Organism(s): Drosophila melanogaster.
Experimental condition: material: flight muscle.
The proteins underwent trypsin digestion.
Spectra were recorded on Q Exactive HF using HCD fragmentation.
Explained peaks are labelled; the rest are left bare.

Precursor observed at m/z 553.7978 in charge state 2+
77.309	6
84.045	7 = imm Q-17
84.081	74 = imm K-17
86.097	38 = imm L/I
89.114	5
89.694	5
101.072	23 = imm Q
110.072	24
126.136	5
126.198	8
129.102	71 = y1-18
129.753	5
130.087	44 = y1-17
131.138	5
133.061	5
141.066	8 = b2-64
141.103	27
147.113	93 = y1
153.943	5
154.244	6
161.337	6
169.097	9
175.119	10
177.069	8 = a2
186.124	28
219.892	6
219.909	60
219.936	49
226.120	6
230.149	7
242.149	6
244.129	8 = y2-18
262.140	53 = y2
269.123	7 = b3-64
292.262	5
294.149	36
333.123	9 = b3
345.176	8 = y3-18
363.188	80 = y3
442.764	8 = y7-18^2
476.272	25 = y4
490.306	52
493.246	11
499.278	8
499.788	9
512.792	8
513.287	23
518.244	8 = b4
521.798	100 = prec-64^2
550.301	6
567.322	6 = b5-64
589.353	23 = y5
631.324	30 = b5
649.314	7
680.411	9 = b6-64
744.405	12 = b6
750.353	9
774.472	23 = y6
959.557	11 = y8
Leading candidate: M(ox)GQK(cam)LITDK (90%)
Modifications: oxidation on M1 and carbamidomethylation on K4 | Matched intensity: 63% | Bonds covered: 7 of 8 | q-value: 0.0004 | Order not fixed by the main ion series: G2-Q3